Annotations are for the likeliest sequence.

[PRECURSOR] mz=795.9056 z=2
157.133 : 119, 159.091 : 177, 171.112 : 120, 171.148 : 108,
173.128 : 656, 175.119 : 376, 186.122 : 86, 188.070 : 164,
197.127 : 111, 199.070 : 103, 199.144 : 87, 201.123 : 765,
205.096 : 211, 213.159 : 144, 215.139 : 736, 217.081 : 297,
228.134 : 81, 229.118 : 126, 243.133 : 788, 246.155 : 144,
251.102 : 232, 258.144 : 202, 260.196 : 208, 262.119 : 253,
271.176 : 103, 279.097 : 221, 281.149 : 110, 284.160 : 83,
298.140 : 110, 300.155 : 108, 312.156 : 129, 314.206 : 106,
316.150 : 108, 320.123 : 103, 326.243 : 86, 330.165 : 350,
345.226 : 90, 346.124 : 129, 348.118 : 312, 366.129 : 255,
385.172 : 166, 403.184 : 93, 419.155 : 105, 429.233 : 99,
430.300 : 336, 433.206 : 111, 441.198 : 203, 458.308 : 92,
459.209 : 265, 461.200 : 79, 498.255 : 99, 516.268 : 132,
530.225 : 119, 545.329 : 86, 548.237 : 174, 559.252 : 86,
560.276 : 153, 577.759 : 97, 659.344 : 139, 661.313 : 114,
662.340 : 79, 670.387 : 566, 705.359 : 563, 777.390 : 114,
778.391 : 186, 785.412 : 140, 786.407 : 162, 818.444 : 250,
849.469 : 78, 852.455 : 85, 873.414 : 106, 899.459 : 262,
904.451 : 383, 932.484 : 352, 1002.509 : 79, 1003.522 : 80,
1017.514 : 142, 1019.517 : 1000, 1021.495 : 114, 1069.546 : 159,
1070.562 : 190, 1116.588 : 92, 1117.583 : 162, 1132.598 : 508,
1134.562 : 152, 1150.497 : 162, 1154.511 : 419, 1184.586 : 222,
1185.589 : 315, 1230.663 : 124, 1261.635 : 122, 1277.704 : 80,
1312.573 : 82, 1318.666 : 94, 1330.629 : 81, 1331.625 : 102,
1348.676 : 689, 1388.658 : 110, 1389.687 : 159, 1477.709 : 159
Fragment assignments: 215.14 a2 | 243.13 b2 | 260.20 y2 | 312.16 b3-H2O | 330.17 b3 | 346.12 internal ESE | 430.30 y4 | 441.20 b4-H2O | 459.21 b4 | 545.33 y5 | 705.36 y6 | 818.44 y7 | 932.48 y8 | 1019.52 y9 | 1132.60 y10 | 1261.64 y11 | 1348.68 y12 | 1477.71 y13
Leading candidate: IESELSNIC[Carbamidomethyl]DGILK
Reliability: high, 99%
Modified residues: carbamidomethylation on C9; Precursor mass error: -0.3 ppm; Order taken from the database: G11-I12, L13-K14

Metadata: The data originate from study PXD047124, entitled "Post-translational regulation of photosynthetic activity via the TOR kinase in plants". Sample organism: Nicotiana benthamiana. The sample: material: leaf; treatment: biotin labelling; time: 30 min; extract: streptavidin enrichment of biotinylated proteins. The proteins were cleaved with trypsin. Spectra from Q Exactive, fragmentation method HCD.